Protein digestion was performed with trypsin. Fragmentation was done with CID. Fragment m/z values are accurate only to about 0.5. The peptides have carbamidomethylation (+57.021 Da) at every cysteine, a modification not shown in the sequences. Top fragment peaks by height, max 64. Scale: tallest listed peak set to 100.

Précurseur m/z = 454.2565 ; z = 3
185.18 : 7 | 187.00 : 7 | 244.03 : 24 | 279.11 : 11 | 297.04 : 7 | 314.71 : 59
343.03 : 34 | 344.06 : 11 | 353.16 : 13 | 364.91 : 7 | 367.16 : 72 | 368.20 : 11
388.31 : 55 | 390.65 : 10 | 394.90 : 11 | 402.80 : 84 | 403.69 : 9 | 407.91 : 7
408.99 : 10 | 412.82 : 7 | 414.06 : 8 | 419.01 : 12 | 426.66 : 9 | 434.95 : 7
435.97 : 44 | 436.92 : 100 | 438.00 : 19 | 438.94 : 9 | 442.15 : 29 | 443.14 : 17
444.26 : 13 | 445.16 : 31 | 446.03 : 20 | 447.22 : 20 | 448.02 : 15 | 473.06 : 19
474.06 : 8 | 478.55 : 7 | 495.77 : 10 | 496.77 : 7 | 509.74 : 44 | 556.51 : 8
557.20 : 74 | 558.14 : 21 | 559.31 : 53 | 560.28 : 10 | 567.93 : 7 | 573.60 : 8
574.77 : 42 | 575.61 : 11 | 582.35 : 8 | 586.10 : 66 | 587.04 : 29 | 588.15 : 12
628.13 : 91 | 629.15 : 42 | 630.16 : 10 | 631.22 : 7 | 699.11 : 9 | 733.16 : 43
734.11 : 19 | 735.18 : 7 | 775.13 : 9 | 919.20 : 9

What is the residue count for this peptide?
It has 12 residues.

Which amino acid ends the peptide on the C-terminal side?
Lysine, K.

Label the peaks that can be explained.
y_2+ at 244.03, y_3+ at 343.03, y_4+ at 442.15, y_5+ at 557.20, y_5++ at 279.11, y_6+ at 628.13, y_6++ at 314.71, y_7+ at 775.13, y_7++ at 388.31, y_8++ at 445.16, y_10++ at 574.77, b_4+ at 473.06, b_5+ at 586.10, b_6+ at 733.16, b_6++ at 367.16, b_7++ at 402.80, b_8+ at 919.20, b_9++ at 509.74, b_10++ at 559.31, b_4+ M+1 at 474.06, y_5+ M+1 at 558.14, b_5+ M+1 at 587.04, y_6+ M+1 at 629.15, b_6+ M+1 at 734.11

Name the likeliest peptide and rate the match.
{"IVMELFADVVPK": "almost certain"}

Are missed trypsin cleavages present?
No.